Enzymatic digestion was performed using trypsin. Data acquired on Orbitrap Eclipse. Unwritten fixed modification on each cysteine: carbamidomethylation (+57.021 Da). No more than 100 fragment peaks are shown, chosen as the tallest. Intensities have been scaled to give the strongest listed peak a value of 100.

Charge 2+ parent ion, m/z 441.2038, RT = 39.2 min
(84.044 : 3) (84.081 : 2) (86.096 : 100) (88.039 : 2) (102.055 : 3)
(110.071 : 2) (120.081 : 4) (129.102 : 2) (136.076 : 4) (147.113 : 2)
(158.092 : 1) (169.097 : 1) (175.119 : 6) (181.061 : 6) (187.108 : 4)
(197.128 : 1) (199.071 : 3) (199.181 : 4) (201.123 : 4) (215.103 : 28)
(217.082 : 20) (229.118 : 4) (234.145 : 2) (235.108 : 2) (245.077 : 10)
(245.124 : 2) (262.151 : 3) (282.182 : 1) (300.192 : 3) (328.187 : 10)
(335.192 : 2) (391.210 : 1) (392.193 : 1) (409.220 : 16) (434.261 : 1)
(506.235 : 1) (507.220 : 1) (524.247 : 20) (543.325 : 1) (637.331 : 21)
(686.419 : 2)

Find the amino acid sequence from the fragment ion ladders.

Precursor neutral mass is 880.393 Da (m/z 441.2038, charge state 2+).

y ions, from the C-terminus, starting at water plus a proton (19.018):
y1 175.119: +156.101 = R
y2 262.151: +87.032 = S
y3 409.220: +147.069 = F
y4 524.247: +115.027 = D
y5 637.331: +113.084 = L/I
Difference between MH+ and the last y ion: 244.07 = possibly D + E, or M(+15.99) + P

What the steps support is {244.07}LDFSR; they leave the rest open. Read L as L or I.

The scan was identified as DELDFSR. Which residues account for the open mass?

244.07: DE, 244.070 by calculation
Total: 880.393 Da calculated, 880.393 Da from the precursor.

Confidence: 99%
Annotation:
84.044  E-H2O immonium
86.096  L/I immonium
88.039  a1
102.055  E immonium
120.081  F immonium
158.092  y1-NH3
175.119  y1
201.123  int LD-CO
217.082  a2
229.118  int LD
235.108  int FS
245.077  b2
245.124  y2-NH3
262.151  y2
391.210  y3-H2O
392.193  y3-NH3
409.220  y3
506.235  y4-H2O
507.220  y4-NH3
524.247  y4
637.331  y5